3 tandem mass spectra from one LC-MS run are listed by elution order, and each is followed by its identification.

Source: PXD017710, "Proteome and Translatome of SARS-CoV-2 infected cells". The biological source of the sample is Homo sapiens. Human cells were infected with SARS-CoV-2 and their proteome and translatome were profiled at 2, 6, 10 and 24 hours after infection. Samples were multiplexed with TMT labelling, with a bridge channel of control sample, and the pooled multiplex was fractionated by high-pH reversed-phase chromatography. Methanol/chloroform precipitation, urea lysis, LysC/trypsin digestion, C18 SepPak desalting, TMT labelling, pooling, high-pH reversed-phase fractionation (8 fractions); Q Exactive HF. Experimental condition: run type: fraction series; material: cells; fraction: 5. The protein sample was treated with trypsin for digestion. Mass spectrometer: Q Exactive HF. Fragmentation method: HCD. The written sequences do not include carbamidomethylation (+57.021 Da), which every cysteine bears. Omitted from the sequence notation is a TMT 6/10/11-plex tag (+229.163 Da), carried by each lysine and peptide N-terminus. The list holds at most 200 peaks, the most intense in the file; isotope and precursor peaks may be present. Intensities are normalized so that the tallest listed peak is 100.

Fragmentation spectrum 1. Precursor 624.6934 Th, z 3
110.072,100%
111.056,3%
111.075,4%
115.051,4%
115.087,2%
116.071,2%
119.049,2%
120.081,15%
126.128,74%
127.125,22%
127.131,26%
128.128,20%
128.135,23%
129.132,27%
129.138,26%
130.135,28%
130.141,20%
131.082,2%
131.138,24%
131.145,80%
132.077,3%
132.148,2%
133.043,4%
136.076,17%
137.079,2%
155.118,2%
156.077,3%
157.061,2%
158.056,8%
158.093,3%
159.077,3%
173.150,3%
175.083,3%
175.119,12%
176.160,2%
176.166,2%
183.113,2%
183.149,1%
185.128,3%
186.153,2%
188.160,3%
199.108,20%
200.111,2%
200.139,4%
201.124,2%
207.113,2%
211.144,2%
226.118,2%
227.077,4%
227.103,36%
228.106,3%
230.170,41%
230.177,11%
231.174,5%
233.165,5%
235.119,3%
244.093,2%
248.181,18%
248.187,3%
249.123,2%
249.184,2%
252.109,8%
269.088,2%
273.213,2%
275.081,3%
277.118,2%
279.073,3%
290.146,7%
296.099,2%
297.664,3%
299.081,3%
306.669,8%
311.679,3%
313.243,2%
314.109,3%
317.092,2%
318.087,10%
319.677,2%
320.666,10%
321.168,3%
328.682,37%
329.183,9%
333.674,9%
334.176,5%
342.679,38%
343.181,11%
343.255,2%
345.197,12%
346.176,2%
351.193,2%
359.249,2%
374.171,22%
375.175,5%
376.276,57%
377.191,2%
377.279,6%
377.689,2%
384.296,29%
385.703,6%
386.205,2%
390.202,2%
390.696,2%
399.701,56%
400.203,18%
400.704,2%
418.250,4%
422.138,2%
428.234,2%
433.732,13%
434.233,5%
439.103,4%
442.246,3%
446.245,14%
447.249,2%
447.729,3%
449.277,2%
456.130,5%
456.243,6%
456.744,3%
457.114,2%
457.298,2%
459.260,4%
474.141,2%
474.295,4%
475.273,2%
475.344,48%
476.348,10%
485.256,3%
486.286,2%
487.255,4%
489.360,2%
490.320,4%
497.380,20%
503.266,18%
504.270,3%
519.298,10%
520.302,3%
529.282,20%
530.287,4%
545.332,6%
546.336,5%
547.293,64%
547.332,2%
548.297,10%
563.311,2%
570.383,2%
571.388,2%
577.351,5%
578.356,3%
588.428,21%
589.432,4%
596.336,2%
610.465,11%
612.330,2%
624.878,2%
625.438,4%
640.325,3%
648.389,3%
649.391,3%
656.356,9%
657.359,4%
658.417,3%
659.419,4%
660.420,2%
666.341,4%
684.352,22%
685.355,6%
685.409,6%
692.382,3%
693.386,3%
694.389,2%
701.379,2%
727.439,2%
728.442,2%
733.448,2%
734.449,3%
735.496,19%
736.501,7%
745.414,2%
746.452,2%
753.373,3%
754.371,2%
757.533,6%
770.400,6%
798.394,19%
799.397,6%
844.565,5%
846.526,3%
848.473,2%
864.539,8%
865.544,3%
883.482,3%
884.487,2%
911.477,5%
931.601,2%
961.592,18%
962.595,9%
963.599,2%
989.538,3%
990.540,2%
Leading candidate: DTTHNLPEFIVK
Chance of being right: 0.99
Lower-ranked matches: none
PTMs: only the fixed ones
Theoretical neutral mass: 1871.0558 Da
Precursor mass error: +1.3 ppm
Bond coverage: 11 of 11
Protein match: Plexin-B2 (PLXNB2, O15031)
Residues whose order the peaks leave open: none
Explained peaks:
- 110.072: imm. H
- 111.075: imm. H isotope
- 120.081: imm. F
- 126.128: tag reporter
- 127.125: tag reporter
- 127.131: tag reporter
- 128.128: tag reporter
- 128.135: tag reporter
- 129.132: tag reporter
- 129.138: tag reporter
- 130.135: tag reporter
- 130.141: tag reporter
- 131.138: tag reporter
- 131.145: tag reporter
- 132.148: tag reporter isotope
- 183.149: int. LP-CO
- 199.108: int. PE-CO
- 200.111: int. PE-CO isotope
- 211.144: int. LP
- 227.103: int. PE
- 228.106: int. PE isotope
- 230.170: cleaved tag
- 231.174: cleaved tag isotope
- 249.123: int. EF-CO
- 252.109: int. HN
- 277.118: int. EF
- 333.674: b4-H2O++
- 334.176: b4-H2O++ isotope
- 342.679: b4++
- 343.181: b4++ isotope
- 345.197: b1
- 359.249: y1-NH3
- 374.171: int. PEF
- 375.175: int. PEF isotope
- 376.276: y1
- 377.279: y1 isotope
- 390.202: int. EFI
- 390.696: b5-H2O++
- 399.701: b5++
- 400.203: b5++ isotope
- 400.704: b5++ 2nd isotope
- 418.250: a2
- 428.234: b2-H2O
- 446.245: b2
- 447.249: b2 isotope
- 447.729: b6-NH3++
- 456.243: b6++
- 456.744: b6++ isotope
- 475.344: y2
- 476.348: y2 isotope
- 487.255: int. LPEF
- 519.298: a3
- 520.302: a3 isotope
- 529.282: b3-H2O
- 530.287: b3-H2O isotope
- 547.293: b3
- 548.297: b3 isotope
- 588.428: y3
- 589.432: y3 isotope
- 656.356: a4
- 657.359: a4 isotope
- 666.341: b4-H2O
- 684.352: b4
- 685.355: b4 isotope
- 735.496: y4
- 736.501: y4 isotope
- 770.400: a5
- 798.394: b5
- 799.397: b5 isotope
- 846.526: y5-H2O
- 864.539: y5
- 865.544: y5 isotope
- 883.482: a6
- 884.487: a6 isotope
- 911.477: b6
- 961.592: y6
- 962.595: y6 isotope
- 963.599: y6 2nd isotope

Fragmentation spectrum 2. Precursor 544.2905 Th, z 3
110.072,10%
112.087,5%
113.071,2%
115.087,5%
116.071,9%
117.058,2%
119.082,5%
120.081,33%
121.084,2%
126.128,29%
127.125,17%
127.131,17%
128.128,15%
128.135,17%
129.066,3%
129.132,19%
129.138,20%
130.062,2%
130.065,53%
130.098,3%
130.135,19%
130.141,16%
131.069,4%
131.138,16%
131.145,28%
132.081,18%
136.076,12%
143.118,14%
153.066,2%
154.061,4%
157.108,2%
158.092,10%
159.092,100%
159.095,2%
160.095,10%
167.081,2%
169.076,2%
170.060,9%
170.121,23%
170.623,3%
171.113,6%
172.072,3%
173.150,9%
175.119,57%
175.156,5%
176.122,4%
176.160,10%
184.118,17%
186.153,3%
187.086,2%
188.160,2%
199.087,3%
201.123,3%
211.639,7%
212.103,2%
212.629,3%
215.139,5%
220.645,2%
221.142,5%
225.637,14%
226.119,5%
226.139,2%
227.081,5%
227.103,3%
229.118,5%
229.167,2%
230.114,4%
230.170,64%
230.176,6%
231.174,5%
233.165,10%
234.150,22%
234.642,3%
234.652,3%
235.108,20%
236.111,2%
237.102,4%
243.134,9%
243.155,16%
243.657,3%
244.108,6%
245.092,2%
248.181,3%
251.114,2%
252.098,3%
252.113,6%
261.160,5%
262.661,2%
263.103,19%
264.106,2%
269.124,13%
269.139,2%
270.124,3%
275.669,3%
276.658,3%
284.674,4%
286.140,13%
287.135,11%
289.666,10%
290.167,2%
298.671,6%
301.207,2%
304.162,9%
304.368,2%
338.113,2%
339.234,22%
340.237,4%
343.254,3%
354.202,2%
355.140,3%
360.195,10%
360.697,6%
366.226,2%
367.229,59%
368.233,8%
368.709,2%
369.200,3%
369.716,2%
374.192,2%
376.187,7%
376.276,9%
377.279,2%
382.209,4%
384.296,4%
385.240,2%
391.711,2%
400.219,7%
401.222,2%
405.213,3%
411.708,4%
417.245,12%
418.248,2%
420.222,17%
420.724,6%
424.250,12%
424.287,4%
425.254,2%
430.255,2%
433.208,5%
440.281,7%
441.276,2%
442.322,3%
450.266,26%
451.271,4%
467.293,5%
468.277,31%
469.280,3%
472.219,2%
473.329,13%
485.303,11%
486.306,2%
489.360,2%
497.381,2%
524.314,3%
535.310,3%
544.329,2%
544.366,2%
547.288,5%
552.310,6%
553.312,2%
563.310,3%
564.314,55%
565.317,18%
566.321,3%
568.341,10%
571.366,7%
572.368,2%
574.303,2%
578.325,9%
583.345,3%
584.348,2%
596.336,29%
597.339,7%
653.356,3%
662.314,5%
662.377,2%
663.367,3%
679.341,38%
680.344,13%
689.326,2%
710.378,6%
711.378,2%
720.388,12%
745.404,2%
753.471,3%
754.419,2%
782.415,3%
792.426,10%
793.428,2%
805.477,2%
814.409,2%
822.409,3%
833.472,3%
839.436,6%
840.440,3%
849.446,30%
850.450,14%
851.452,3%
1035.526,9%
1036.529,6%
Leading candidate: HTQWGIDFLER
Chance of being right: 0.99
Lower-ranked matches: none
PTMs: only the fixed ones
Theoretical neutral mass: 1629.8466 Da
Precursor mass error: +1.9 ppm
Bond coverage: 10 of 10
Protein match: Formin-binding protein 1-like (FNBP1L, Q5T0N5)
Residues whose order the peaks leave open: none
Explained peaks:
- 110.072: imm. H
- 112.087: imm. R-NH3
- 120.081: imm. F
- 121.084: imm. F isotope
- 126.128: tag reporter
- 127.125: tag reporter
- 127.131: tag reporter
- 128.128: tag reporter
- 128.135: tag reporter
- 129.132: tag reporter
- 129.138: tag reporter
- 130.135: tag reporter
- 130.141: tag reporter
- 131.138: tag reporter
- 131.145: tag reporter
- 143.118: int. GI-CO
- 157.108: y1-H2O
- 158.092: y1-NH3
- 159.092: imm. W
- 159.095: y1-NH3 isotope
- 160.095: imm. W isotope
- 171.113: int. GI
- 175.119: y1
- 176.122: y1 isotope
- 184.118: b1++
- 201.123: int. ID-CO
- 212.103: int. TQ-H2O
- 215.139: int. LE-CO
- 225.637: b2-H2O++
- 226.139: b2-H2O++ isotope
- 229.118: int. ID
- 230.114: int. TQ
- 230.170: cleaved tag
- 231.174: cleaved tag isotope
- 233.165: int. FL-CO
- 234.642: b2++
- 235.108: int. DF-CO
- 236.111: int. DF-CO isotope
- 243.134: int. LE
- 244.108: int. WG
- 261.160: int. FL
- 263.103: int. DF
- 264.106: int. DF isotope
- 286.140: int. GID
- 287.135: y2-NH3
- 289.666: b3-H2O++
- 290.167: b3-H2O++ isotope
- 298.671: b3++
- 304.162: y2
- 339.234: a1
- 340.237: a1 isotope
- 367.229: b1
- 368.233: b1 isotope
- 376.187: int. IDF
- 391.711: b4++
- 400.219: y3-NH3
- 401.222: y3-NH3 isotope
- 411.708: b5-NH3++
- 417.245: y3
- 418.248: y3 isotope
- 420.222: b5++
- 420.724: b5++ isotope
- 433.208: int. GIDF
- 440.281: a2
- 450.266: b2-H2O
- 451.271: b2-H2O isotope
- 468.277: b2
- 469.280: b2 isotope
- 472.219: int. WGID
- 547.288: y4-NH3
- 564.314: y4
- 565.317: y4 isotope
- 566.321: y4 2nd isotope
- 568.341: a3
- 578.325: b3-H2O
- 596.336: b3
- 597.339: b3 isotope
- 662.314: y5-NH3
- 679.341: y5
- 680.344: y5 isotope
- 754.419: a4
- 782.415: b4
- 792.426: y6
- 793.428: y6 isotope
- 822.409: b5-NH3
- 839.436: b5
- 840.440: b5 isotope
- 849.446: y7
- 850.450: y7 isotope
- 851.452: y7 2nd isotope
- 1035.526: y8
- 1036.529: y8 isotope

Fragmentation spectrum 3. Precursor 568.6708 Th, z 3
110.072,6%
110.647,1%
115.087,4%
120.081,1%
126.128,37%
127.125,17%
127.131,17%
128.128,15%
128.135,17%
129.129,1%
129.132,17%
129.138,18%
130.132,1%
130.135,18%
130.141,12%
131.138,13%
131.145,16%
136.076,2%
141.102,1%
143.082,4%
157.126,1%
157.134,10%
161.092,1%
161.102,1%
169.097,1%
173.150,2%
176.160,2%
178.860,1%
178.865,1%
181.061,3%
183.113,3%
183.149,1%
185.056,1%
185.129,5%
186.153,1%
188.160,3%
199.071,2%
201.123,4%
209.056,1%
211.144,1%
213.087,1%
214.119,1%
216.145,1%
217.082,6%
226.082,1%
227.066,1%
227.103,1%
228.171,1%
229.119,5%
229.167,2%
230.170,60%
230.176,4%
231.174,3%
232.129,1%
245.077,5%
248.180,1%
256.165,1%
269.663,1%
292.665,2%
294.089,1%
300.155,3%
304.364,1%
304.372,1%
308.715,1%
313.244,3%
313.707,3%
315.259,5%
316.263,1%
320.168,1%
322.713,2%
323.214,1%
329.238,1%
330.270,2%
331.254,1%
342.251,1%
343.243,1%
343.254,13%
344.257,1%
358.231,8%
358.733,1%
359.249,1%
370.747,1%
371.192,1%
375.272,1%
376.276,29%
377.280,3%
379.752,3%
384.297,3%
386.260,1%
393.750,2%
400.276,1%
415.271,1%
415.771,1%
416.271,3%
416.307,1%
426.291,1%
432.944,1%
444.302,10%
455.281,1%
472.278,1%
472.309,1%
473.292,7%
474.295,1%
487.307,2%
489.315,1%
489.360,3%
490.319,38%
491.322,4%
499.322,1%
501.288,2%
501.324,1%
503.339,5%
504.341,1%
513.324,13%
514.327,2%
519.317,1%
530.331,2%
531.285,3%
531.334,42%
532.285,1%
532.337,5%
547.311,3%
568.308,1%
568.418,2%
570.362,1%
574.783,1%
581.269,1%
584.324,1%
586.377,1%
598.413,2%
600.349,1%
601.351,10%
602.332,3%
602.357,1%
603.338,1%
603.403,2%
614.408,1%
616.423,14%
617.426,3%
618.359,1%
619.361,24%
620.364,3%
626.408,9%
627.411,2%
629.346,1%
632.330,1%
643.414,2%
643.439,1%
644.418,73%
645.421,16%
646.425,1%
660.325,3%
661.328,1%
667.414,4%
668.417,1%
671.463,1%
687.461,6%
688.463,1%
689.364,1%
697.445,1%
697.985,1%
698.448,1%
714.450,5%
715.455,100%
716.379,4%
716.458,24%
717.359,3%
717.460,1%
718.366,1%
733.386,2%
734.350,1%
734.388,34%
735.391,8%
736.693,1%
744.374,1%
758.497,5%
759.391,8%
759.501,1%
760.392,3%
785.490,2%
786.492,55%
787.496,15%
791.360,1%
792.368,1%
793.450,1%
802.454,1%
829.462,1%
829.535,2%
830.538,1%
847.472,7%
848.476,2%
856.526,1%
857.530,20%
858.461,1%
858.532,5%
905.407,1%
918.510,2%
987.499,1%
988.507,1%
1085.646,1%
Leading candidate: LTSLAAALDENK
Chance of being right: 0.99
Lower-ranked matches: none
PTMs: only the fixed ones
Theoretical neutral mass: 1702.9871 Da
Precursor mass error: +2.0 ppm
Bond coverage: 11 of 11
Protein match: Mitochondrial proton/calcium exchanger protein (LETM1, O95202)
Residues whose order the peaks leave open: none
Explained peaks:
- 115.087: int. AA-CO
- 126.128: tag reporter
- 127.125: tag reporter
- 127.131: tag reporter
- 128.128: tag reporter
- 128.135: tag reporter
- 129.129: tag reporter
- 129.132: tag reporter
- 129.138: tag reporter
- 130.132: tag reporter
- 130.135: tag reporter
- 130.141: tag reporter
- 131.138: tag reporter
- 131.145: tag reporter
- 143.082: int. AA
- 157.134: int. LA-CO
- 183.113: int. SL-H2O
- 185.129: int. LA
- 201.123: int. SL
- 214.119: int. AAA
- 217.082: int. DE-CO
- 227.066: int. DE-H2O
- 229.119: int. LD
- 230.170: cleaved tag
- 231.174: cleaved tag isotope
- 245.077: int. DE
- 256.165: int. LAA
- 300.155: int. ALD
- 315.259: a1
- 316.263: a1 isotope
- 343.254: b1
- 344.257: b1 isotope
- 359.249: y1-NH3
- 371.192: int. AALD
- 376.276: y1
- 377.280: y1 isotope
- 416.307: a2
- 426.291: b2-H2O
- 444.302: b2
- 472.309: y2-H2O
- 473.292: y2-NH3
- 474.295: y2-NH3 isotope
- 490.319: y2
- 491.322: y2 isotope
- 503.339: a3
- 504.341: a3 isotope
- 513.324: b3-H2O
- 514.327: b3-H2O isotope
- 531.334: b3
- 532.337: b3 isotope
- 601.351: y3-H2O
- 602.332: y3-NH3
- 602.357: y3-H2O isotope
- 603.338: y3-NH3 isotope
- 616.423: a4
- 617.426: a4 isotope
- 619.361: y3
- 620.364: y3 isotope
- 626.408: b4-H2O
- 627.411: b4-H2O isotope
- 644.418: b4
- 645.421: b4 isotope
- 646.425: b4 2nd isotope
- 687.461: a5
- 688.463: a5 isotope
- 697.445: b5-H2O
- 698.448: b5-H2O isotope
- 715.455: b5
- 716.379: y4-H2O
- 716.458: b5 isotope
- 717.359: y4-NH3
- 717.460: b5 2nd isotope
- 718.366: y4-NH3 isotope
- 734.388: y4
- 735.391: y4 isotope
- 758.497: a6
- 759.501: a6 isotope
- 786.492: b6
- 787.496: b6 isotope
- 829.462: y5-H2O
- 829.535: a7
- 830.538: a7 isotope
- 847.472: y5
- 848.476: y5 isotope
- 857.530: b7
- 858.532: b7 isotope
- 918.510: y6
- 1085.646: b9
Further peaks fit a co-eluting peptide: VSMPDVELNLK (3+, m/z 568.33): b2 416.271, y2 489.360, b3 547.311, y3 603.403, b5 759.391, b6 858.461, b7 987.499